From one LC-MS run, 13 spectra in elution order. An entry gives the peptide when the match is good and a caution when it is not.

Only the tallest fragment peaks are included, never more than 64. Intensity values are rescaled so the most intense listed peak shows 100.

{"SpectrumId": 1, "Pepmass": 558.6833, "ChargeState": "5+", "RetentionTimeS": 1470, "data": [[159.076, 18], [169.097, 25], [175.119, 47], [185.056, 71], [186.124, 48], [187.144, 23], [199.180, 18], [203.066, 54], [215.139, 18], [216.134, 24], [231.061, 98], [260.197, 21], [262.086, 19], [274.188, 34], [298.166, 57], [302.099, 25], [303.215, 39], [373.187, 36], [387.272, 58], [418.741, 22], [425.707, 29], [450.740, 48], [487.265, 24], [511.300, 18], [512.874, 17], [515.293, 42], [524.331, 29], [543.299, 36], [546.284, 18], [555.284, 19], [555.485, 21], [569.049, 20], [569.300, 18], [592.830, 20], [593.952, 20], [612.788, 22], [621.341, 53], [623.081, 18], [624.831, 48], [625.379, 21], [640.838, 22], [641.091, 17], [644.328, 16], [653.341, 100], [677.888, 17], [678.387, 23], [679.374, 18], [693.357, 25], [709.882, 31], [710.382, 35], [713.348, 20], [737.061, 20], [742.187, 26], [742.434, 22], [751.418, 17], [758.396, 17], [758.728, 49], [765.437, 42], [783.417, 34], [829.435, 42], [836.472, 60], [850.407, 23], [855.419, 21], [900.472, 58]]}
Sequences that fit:
1. DDASKPVHLTC(cam)FIGYK(cam)AGM(ox)THIVR - fairly confident
Monoisotopic mass: 2788.3789 Da | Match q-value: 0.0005 | Observed mass: 2788.380 Da | Order not shown by the fragments: S4-K5, P6-V7, L9-C11, G18-M19
Assigned peaks: int. AS at 159.08; y1 at 175.12; int. LT-CO at 187.14; a2 at 203.07; int. LT at 215.14; int. SK at 216.13; b2 at 231.06; int. TC(cam) at 262.09; y2 at 274.19; b3 at 302.10; y3 at 387.27; y8-CH4SO(2+) at 418.74; b8(2+) at 425.71; y8(2+) at 450.74; y9-CH4SO(2+) at 511.30; y4 at 524.33; y9(2+) at 543.30; p-NH3(5+) at 555.28; p-NH3(5+) 13C at 555.49; y10-CH4SO(2+) at 592.83; b11(2+) at 612.79; y11-CH4SO(2+) at 621.34; y10(2+) at 624.83; y5 at 625.38; y11(2+) at 653.34; y12-CH4SO(2+) at 677.89; y12-CH4SO(2+) 13C at 678.39; y12(2+) at 709.88; y12(2+) 13C at 710.38; b7 at 713.35; y13-CH4SO(2+) at 751.42; y19(3+) at 758.40; y7-CH4SO at 765.44; y13(2+) at 783.42; y7 at 829.44; y8-CH4SO at 836.47; b8 at 850.41; y8 at 900.47

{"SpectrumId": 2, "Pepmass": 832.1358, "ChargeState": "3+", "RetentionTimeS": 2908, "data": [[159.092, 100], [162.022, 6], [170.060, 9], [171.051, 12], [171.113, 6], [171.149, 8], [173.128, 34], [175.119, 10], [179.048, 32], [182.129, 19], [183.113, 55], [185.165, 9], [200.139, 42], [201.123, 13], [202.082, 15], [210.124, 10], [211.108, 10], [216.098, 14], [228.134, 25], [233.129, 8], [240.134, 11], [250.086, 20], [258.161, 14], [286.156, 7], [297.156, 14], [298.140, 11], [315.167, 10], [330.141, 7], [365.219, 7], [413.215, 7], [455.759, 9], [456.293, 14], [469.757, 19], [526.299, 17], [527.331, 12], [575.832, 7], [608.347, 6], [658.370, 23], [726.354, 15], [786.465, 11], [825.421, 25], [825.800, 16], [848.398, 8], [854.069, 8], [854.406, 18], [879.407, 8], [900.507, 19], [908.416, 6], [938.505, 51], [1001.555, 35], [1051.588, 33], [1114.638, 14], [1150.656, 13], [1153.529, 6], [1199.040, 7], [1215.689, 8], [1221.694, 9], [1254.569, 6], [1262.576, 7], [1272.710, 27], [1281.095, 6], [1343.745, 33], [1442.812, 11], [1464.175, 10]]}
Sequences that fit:
1. ASPRQADVIIVAGTLTNKMAPALR as its M+1 isotope - confident
Monoisotopic mass: 2492.3897 Da | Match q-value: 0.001 | Observed mass: 2493.386 Da (M+1 peak) | Order not shown by the fragments: A1-D7, P21-L23
Assigned peaks: int. VA at 171.11; y1 at 175.12; int. TN at 216.10; a3 at 228.13; int. APA at 240.13; b8(2+) at 413.22; y4 at 456.29; b9(2+) at 469.76; b10(2+) at 526.30; y5 at 527.33; b11(2+) at 575.83; y11(2+) at 608.35; y6 at 658.37; b7 at 726.35; y7 at 786.47; b8 at 825.42; p-H2O(3+) at 825.80; y8 at 900.51; b9 at 938.51; y9 at 1001.56; b10 at 1051.59; y10 at 1114.64; b11 at 1150.66; y11 at 1215.69; b12 at 1221.69; y12 at 1272.71; y13 at 1343.75; y14 at 1442.81

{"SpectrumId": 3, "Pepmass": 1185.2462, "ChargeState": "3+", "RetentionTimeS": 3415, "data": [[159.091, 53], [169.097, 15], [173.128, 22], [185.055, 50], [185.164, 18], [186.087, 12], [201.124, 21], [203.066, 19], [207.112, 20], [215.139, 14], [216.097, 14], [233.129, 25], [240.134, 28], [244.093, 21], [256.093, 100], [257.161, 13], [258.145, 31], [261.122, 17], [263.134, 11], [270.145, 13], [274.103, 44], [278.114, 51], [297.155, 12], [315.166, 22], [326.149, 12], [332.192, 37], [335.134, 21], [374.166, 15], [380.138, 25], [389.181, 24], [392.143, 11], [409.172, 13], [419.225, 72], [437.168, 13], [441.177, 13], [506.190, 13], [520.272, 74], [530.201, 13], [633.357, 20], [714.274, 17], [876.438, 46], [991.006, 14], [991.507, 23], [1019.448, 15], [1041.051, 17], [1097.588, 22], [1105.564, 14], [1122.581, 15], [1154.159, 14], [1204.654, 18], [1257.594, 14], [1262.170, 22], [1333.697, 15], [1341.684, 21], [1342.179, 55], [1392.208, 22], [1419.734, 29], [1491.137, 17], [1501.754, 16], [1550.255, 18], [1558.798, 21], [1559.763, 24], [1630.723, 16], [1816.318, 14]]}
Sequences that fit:
1. DSAYNYGVC(cam)N(deam)SKIVALRFENQFVNEITSGQK as its M+1 isotope - tentative
2. DSAYNYGVC(cam)NSKIVALRFEN(deam)QFVNEITSGQK as its M+1 isotope - doubtful
3. DSAYNYGVC(cam)NSKIVALRFENQFVNEITSGQK as its M+2 isotope - doubtful
4. DSAYNYGVC(cam)NSKIVALRFENQ(deam)FVNEITSGQK as its M+1 isotope - doubtful
Either deamidation, or the instrument picked a heavier isotope.
Observed mass: 3552.717 Da (M+1 peak)
Assigned peaks (top candidate): b2-H2O at 185.06; int. GQ at 186.09; b2 at 203.07; int. IT at 215.14; int. EN-CO at 216.10; int. EN at 244.09; b3-H2O at 256.09; y2-H2O at 257.16; y2-NH3 at 258.15; b3 at 274.10; int. YN at 278.11; y3-NH3 at 315.17; y3 at 332.19; int. NYG at 335.13; int. TSGQ at 374.17; a4 at 409.17; y4 at 419.23; b4 at 437.17; int. YNY at 441.18; y5 at 520.27; y6 at 633.36; b6 at 714.27; y8 at 876.44; y17(2+) at 991.01; y17(2+) 13C at 991.51; y10-NH3 at 1105.56; y10 at 1122.58; y21(2+) at 1204.65; y22(2+) at 1262.17; y23(2+) at 1342.18; y26(2+) at 1501.75; y27-NH3(2+) at 1550.26

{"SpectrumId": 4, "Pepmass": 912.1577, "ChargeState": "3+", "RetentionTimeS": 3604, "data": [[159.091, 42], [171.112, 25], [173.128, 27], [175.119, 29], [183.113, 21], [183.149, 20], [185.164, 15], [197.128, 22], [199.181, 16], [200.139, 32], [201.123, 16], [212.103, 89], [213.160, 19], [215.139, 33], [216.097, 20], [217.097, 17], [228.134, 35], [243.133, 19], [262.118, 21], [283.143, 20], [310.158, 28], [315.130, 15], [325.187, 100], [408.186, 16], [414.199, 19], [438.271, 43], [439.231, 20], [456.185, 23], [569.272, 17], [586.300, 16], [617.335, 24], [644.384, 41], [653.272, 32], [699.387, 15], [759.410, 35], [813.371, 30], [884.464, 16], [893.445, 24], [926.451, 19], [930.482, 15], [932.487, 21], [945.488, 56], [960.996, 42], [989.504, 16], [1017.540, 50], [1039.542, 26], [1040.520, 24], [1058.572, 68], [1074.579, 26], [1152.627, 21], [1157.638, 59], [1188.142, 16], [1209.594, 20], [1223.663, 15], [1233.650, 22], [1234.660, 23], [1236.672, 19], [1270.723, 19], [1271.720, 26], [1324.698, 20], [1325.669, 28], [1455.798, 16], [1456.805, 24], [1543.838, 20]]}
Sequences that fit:
1. FNPNLILGGTYSGQIVLWDNRVQK as its M+2 isotope - confident
Monoisotopic mass: 2731.4446 Da | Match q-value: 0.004 | Observed mass: 2733.451 Da (M+2 peak) | Order not shown by the fragments: F1-N2, P3-L5, G9-S12, G13-Q14, N20-K24
Assigned peaks: immonium W at 159.09; int. GGT at 216.10; int. LGG at 228.13; b2 at 262.12; int. PNL at 325.19; int. PNLI at 438.27; int. NPNL at 439.23; b4-NH3 at 456.19; b5-NH3 at 569.27; b5 at 586.30; y5 at 644.38; b6 at 699.39; y6 at 759.41; y16(2+) at 932.49; y7 at 945.49; y17(2+) at 961.00; y18(2+) at 1017.54; y8 at 1058.57; y9 at 1157.64; y10 at 1270.72; y10 13C at 1271.72; y12 at 1455.80; y12 13C at 1456.81

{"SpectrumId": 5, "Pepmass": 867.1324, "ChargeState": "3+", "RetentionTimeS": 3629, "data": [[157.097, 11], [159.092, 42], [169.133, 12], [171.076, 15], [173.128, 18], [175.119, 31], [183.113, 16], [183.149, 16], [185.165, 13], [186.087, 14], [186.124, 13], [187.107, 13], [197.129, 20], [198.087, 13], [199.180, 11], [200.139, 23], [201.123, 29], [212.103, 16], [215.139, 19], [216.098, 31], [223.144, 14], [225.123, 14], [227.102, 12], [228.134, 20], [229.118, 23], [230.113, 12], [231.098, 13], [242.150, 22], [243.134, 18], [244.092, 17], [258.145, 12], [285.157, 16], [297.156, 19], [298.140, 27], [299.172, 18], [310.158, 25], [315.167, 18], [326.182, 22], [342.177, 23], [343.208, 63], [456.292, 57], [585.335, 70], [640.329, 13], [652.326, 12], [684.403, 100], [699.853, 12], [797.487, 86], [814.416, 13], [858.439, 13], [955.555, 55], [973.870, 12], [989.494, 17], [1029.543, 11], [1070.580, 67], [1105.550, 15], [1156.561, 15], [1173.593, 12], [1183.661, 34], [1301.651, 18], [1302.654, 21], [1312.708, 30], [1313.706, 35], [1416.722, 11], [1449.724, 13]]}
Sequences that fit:
1. QSVETLKSWNIELDSALVEIPAR as its M+1 isotope - confident
Monoisotopic mass: 2597.3701 Da | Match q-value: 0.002 | Observed mass: 2598.375 Da (M+1 peak) | Order not shown by the fragments: Q1-S2, E4-N10, S15-A16, P21-A22
Assigned peaks: immonium W at 159.09; y1 at 175.12; int. SV at 187.11; int. TL-H2O at 197.13; b2-H2O at 198.09; int. NI-CO at 200.14; int. VE-CO at 201.12; int. TL at 215.14; b2 at 216.10; int. IE-H2O at 225.12; int. NI at 228.13; int. VE at 229.12; int. ET at 231.10; int. IE at 243.13; b3-H2O at 297.16; b3-NH3 at 298.14; b3 at 315.17; y3-NH3 at 326.18; y3 at 343.21; y4 at 456.29; y5 at 585.34; b6-H2O at 640.33; y6 at 684.40; b12-NH3(2+) at 699.85; y7 at 797.49; y9 at 955.56; y10 at 1070.58; b10-NH3 at 1156.56; b10 at 1173.59; y11 at 1183.66; y12 at 1312.71; y12 13C at 1313.71

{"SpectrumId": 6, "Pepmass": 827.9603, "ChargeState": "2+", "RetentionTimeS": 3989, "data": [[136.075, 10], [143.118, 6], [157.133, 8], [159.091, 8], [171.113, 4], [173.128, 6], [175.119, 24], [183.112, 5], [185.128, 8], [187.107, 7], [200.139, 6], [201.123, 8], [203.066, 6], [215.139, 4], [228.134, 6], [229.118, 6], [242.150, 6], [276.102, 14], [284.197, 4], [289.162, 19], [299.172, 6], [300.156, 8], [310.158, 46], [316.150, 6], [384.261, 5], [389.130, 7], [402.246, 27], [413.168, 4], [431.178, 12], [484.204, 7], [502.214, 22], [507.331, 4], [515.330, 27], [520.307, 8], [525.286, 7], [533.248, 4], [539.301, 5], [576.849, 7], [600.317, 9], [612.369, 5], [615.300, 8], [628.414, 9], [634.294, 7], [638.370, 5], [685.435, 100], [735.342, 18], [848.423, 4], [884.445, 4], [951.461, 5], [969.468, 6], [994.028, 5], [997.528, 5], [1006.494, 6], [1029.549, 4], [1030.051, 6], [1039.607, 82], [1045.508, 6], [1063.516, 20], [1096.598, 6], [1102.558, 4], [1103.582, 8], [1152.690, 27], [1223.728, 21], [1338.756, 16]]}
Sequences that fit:
1. GLIQFVLFHPVKPC(cam) - leaning
Observed mass: 1653.906 Da
Assigned peaks: a2 at 143.12; b2 at 171.11; y2 at 276.10; b3 at 284.20; y5 at 600.32; y7 at 884.45; y8 at 997.53; y9 at 1096.60

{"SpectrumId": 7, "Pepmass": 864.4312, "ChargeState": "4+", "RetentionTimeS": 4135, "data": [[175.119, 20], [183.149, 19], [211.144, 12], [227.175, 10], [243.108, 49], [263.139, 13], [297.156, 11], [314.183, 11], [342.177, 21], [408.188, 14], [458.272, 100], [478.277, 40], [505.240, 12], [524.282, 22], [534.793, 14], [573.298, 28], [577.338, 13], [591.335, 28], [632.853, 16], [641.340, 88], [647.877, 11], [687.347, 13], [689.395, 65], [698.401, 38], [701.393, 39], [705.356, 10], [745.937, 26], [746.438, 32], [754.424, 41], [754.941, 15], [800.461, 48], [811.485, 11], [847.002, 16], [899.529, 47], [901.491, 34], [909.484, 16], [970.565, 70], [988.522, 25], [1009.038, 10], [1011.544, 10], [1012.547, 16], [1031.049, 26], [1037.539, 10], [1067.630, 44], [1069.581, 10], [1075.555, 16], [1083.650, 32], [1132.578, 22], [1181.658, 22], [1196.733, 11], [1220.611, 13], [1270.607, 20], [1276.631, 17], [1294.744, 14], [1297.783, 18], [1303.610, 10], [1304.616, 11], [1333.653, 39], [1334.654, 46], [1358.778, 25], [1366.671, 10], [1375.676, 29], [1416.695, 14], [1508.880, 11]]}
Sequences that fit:
1. GGQVYSIPLGGMLTRESC(cam)TIGGSGSSFIYGFVR as its M+1 isotope - fairly confident
Monoisotopic mass: 3452.6857 Da | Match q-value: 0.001 | Observed mass: 3453.696 Da (M+1 peak) | Order not shown by the fragments: G1-Q3, S6-I7, P8-I20, G22-S23, G30-V32
Assigned peaks: y1 at 175.12; b3 at 243.11; a4 at 314.18; b4 at 342.18; y4 at 478.28; b5 at 505.24; y5 at 641.34; b7-H2O at 687.35; b7 at 705.36; y6 at 754.42; y7 at 901.49; y8 at 988.52; y9 at 1075.56; y10 at 1132.58; y12 at 1276.63; y13 at 1333.65; y13 13C at 1334.65; y26-NH3(2+) at 1366.67

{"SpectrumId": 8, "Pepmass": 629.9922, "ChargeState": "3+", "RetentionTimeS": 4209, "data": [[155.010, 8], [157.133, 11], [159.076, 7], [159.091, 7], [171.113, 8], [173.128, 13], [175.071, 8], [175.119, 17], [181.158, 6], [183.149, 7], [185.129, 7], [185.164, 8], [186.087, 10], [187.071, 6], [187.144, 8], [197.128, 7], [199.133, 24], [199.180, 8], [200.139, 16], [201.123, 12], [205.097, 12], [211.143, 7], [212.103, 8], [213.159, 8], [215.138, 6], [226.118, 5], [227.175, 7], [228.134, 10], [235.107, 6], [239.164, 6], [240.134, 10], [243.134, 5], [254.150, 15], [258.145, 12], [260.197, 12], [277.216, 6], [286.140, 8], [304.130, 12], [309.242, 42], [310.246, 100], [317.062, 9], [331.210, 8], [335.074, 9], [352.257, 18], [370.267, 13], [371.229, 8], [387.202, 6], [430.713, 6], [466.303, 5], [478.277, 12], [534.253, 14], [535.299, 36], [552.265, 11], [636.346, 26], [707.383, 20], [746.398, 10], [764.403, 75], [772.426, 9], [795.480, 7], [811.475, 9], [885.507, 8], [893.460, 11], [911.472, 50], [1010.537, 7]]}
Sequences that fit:
1. SSFN(deam)GIVATVFGATGFVGR - fairly confident
Monoisotopic mass: 1886.9527 Da | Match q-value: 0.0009 | Observed mass: 1886.955 Da | Order not shown by the fragments: F3-T9, V17-G18
Assigned peaks: b2 at 175.07; y1 at 175.12; int. N(deam)GI at 286.14; b3-H2O at 304.13; y3 at 331.21; int. VATV at 371.23; y4 at 478.28; y5 at 535.30; y6 at 636.35; y7 at 707.38; y8-H2O at 746.40; y8 at 764.40; y9-H2O at 893.46; y9 at 911.47; y10 at 1010.54

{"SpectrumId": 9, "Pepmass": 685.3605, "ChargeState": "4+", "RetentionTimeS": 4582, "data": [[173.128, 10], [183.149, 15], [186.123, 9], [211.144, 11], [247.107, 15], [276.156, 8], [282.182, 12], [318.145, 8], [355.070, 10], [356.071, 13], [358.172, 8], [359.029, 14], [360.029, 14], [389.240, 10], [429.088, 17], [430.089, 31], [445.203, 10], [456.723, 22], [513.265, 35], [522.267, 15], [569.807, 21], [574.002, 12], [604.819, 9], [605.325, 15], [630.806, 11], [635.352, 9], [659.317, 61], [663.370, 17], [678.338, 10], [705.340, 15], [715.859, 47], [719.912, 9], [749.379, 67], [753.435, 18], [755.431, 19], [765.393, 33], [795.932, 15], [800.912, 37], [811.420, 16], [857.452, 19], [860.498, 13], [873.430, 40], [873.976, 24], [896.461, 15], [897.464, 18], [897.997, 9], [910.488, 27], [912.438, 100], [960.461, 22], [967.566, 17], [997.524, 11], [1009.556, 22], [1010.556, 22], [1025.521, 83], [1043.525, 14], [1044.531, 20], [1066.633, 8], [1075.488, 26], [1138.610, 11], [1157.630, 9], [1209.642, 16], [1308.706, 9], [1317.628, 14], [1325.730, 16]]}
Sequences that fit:
1. M(cam)RYVAAYLLAVLGGKDSPANSDLEK - doubtful
2. (cam)-MRYVAAYLLAVLGGKDSPANSDLEK - doubtful
The fragments leave the site open.
Observed mass: 2737.413 Da
Assigned peaks (top candidate): int. GK at 186.12; y2 at 276.16; int. GGKD at 358.17; y3 at 389.24; b7(2+) at 456.72; b8(2+) at 513.27; b9(2+) at 569.81; b10(2+) at 605.33; y12(2+) at 630.81; y13(2+) at 659.32; b5 at 678.34; y6 at 705.34; y14(2+) at 715.86; b6 at 749.38; y15(2+) at 765.39; y16(2+) at 800.91; y17(2+) at 857.45; y8 at 873.43; b7 at 912.44; y9 at 960.46; a8 at 997.52; b8 at 1025.52; y10 at 1075.49; b9 at 1138.61; b10 at 1209.64; b11 at 1308.71; y13 at 1317.63

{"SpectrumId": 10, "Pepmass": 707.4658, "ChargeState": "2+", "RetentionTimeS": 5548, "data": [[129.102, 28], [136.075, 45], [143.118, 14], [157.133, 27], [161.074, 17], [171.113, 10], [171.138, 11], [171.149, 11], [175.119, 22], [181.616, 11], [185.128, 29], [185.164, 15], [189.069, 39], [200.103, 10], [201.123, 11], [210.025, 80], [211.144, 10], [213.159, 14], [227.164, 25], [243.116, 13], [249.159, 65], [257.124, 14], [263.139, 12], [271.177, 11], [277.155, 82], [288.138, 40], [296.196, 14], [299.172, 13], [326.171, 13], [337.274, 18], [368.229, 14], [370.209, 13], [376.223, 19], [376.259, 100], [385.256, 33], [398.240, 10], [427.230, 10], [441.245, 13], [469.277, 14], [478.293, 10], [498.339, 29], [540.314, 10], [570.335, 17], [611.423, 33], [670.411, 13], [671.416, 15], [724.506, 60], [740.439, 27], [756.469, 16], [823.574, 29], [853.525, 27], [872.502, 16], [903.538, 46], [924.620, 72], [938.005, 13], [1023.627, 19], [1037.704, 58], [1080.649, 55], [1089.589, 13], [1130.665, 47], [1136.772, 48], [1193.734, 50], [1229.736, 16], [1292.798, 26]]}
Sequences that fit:
1. IYVLTVLLLPIR as its M+1 isotope - confident
Monoisotopic mass: 1411.9167 Da | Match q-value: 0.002 | Observed mass: 1412.917 Da (M+1 peak) | Order not shown by the fragments: I1-Y2, P10-I11
Assigned peaks: immonium Y at 136.08; y1 at 175.12; a2 at 249.16; y2-NH3 at 271.18; b2 at 277.16; y3-NH3 at 368.23; b3 at 376.22; y3 at 385.26; y4 at 498.34; y5 at 611.42; b6-H2O at 671.42; y6 at 724.51; y7 at 823.57; y8 at 924.62; y9 at 1037.70; y10 at 1136.77

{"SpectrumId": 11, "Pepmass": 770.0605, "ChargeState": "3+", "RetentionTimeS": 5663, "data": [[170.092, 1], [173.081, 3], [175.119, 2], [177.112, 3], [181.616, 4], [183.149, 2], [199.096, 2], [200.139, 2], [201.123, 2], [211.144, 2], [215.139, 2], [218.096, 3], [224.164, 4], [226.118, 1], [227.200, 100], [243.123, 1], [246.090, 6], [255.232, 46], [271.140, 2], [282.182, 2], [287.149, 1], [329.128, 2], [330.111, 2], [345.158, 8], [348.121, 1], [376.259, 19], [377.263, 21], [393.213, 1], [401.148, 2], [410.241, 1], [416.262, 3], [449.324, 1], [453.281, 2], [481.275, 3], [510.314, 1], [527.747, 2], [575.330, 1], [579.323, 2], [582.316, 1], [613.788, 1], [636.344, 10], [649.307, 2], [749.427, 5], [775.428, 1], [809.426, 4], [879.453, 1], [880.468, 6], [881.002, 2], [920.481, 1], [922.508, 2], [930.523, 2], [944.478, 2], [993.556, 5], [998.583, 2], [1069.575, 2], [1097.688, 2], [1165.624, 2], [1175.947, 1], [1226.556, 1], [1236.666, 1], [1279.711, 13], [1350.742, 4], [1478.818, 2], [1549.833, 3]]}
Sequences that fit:
1. MDTAPDAVLSAATALMLGYGIAR - fairly confident
Monoisotopic mass: 2307.1603 Da | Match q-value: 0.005 | Observed mass: 2307.160 Da | Specificity: one end was not made by the enzyme | Order not shown by the fragments: M1-T3, A4-A11, T13-A14, G20-A22
Assigned peaks: y1 at 175.12; b3-H2O at 330.11; b3 at 348.12; b4-H2O at 401.15; y4 at 416.26; y5 at 579.32; y6 at 636.34; y7 at 749.43; y8 at 880.47; y9 at 993.56; y11 at 1165.62; b13-H2O at 1226.56; y12 at 1236.67

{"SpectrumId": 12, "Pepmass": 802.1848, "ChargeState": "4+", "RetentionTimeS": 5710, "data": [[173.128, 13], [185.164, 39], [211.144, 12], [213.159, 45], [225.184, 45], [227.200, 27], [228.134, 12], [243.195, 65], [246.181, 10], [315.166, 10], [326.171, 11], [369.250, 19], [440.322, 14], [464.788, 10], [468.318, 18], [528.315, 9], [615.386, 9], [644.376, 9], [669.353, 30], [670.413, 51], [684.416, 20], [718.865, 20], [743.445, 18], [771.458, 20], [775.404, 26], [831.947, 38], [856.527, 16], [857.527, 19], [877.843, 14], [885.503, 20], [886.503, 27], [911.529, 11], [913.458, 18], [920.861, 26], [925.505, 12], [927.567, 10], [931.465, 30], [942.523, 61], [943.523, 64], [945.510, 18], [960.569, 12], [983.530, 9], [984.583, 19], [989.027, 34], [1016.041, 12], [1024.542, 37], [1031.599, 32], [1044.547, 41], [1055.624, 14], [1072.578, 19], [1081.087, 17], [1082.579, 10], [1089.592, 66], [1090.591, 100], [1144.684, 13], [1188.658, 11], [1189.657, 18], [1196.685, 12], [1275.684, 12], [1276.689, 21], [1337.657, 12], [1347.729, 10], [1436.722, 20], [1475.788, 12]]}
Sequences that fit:
1. KQILNSC(cam)SIIASNLLLVDEVMRAGMTSLK as its M+1 isotope - fairly confident
Monoisotopic mass: 3203.7080 Da | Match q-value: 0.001 | Observed mass: 3204.710 Da (M+1 peak) | Order not shown by the fragments: K1-Q2, I3-S8, N13-L14, D18-K29
Assigned peaks: int. LNS at 315.17; y13(2+) at 718.87; y14(2+) at 775.40; y15(2+) at 831.95; b8-H2O at 913.46; b8 at 931.47; y17(2+) at 945.51; y27(3+) at 983.53; y18(2+) at 989.03; y19-NH3(2+) at 1016.04; y19(2+) at 1024.54; b9 at 1044.55; y20-NH3(2+) at 1072.58; y20(2+) at 1081.09; b23-NH3(2+) at 1276.69; y12 at 1337.66; y13 at 1436.72

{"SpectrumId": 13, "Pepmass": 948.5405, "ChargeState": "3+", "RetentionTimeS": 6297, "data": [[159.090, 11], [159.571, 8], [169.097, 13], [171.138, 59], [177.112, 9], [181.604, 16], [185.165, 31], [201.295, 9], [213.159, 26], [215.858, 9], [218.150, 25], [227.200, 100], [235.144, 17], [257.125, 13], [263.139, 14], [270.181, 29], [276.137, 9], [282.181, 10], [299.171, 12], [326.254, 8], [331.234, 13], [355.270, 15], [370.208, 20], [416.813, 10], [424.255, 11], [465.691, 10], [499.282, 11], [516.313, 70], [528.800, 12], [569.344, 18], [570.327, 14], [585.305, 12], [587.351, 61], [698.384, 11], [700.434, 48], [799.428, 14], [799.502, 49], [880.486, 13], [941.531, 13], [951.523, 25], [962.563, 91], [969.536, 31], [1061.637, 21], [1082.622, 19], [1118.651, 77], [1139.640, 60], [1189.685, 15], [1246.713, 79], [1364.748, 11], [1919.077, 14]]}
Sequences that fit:
1. VLGLWDLTALGVGSTLGAGVYVLAGQIAK as its M+1 isotope - confident
Monoisotopic mass: 2841.6004 Da | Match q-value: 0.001 | Observed mass: 2842.600 Da (M+1 peak) | Order not shown by the fragments: V1-L2, L4-W5, D6-A9, V12-L16, G25-Q26, A28-K29
Assigned peaks: immonium W at 159.09; a2 at 185.17; b2 at 213.16; y2 at 218.15; int. VY-CO at 235.14; int. AGQ at 257.13; int. VY at 263.14; b3 at 270.18; int. GQI at 299.17; y3 at 331.23; int. LAGQ at 370.21; y5-NH3 at 499.28; y5 at 516.31; b5 at 569.34; y6-NH3 at 570.33; y6 at 587.35; y7 at 700.43; y8 at 799.50; b8-H2O at 880.49; b9-H2O at 951.52; y9 at 962.56; b9 at 969.54; y10 at 1061.64; b10 at 1082.62; y11 at 1118.65; b11 at 1139.64; y12 at 1189.69; y13 at 1246.71; b14-H2O at 1364.75

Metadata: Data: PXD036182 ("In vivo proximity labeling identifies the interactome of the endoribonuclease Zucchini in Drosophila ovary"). The specimen is from Drosophila melanogaster. Sample details: material: ovary; genotype: transgenic Zucchini-TurboID; treatment: bait: Zucchini-TurboID; extract: streptavidin-enriched biotinylated peptides. Proteins were digested with trypsin. Fragmentation was carried out by HCD, with Orbitrap Eclipse as the instrument.